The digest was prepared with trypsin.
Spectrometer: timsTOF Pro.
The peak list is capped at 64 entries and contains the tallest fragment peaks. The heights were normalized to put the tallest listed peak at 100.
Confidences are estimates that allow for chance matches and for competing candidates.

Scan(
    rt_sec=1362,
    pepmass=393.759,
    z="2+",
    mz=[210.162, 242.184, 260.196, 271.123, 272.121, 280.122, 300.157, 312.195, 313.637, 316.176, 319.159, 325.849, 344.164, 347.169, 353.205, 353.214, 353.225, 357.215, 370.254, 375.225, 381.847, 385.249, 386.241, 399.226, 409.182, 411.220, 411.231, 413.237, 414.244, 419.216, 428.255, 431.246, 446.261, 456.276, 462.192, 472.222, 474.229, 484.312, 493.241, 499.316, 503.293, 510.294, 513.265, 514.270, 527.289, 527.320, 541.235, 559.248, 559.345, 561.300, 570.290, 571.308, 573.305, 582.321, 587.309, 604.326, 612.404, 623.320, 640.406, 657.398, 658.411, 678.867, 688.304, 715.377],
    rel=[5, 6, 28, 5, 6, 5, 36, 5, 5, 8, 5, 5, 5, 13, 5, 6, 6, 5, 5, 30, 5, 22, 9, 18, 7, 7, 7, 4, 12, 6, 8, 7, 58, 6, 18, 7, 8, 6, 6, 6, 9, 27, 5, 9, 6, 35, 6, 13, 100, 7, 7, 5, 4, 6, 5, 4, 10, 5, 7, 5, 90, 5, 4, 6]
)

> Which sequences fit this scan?
KVIADLK [99%]

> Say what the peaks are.
ion	m/z
y2	260.196
y3	375.225
y4	446.261
y5	559.345
y6	658.411
b5	527.320
b6	640.406
y3-H2O	357.215
y4-H2O	428.255
b2-H2O	210.162
b5-NH3	510.294
b6-NH3 2+	312.195
a6	612.404
precursor-NH3 2+	385.249
internal IAD	300.157
internal VIAD	399.226
internal IADL	413.237

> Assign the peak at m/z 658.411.
m/z 658.411 = y6; the last 6 residues (VIADLK), charge 1+.

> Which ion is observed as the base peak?
That's y5 at m/z 559.345, in other words the last 5 residues (IADLK), charge 1+.

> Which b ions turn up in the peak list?
b5 and b6.